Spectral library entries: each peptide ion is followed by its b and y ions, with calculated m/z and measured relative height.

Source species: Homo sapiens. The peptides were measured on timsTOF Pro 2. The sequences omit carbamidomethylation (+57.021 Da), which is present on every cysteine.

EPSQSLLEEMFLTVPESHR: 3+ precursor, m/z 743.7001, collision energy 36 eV
mass=313.156 | rel=286 | id=y5^2
mass=399.210 | rel=349 | id=y3
mass=413.214 | rel=371 | id=y7^2
mass=469.756 | rel=331 | id=y8^2
mass=528.253 | rel=270 | id=y4
mass=529.225 | rel=148 | id=b5
mass=625.305 | rel=999 | id=y5
mass=642.309 | rel=284 | id=b6
mass=673.332 | rel=199 | id=y11^2
mass=724.374 | rel=864 | id=y6
mass=737.853 | rel=181 | id=y12^2
mass=755.393 | rel=209 | id=b7
mass=794.395 | rel=266 | id=y13^2
mass=825.421 | rel=768 | id=y7
mass=850.937 | rel=192 | id=y14^2
mass=884.436 | rel=203 | id=b8
mass=938.505 | rel=199 | id=y8
mass=1001.999 | rel=292 | id=y17^2
mass=1013.479 | rel=192 | id=b9
mass=1085.574 | rel=166 | id=y9
mass=1144.519 | rel=144 | id=b10
mass=1216.614 | rel=183 | id=y10
mass=1345.657 | rel=31 | id=y11

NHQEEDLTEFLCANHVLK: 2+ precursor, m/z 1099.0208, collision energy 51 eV
mass=380.168 | rel=999 | id=b3
mass=496.324 | rel=696 | id=y4
mass=610.367 | rel=749 | id=y5
mass=753.280 | rel=590 | id=b6
mass=841.435 | rel=189 | id=y7
mass=866.364 | rel=439 | id=b7
mass=1096.454 | rel=507 | id=b9

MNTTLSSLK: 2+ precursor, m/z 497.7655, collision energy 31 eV
mass=347.138 | rel=584 | id=b3
mass=434.261 | rel=450 | id=y4
mass=547.345 | rel=999 | id=y5
mass=648.393 | rel=398 | id=y6
mass=749.440 | rel=540 | id=y7
mass=863.483 | rel=337 | id=y8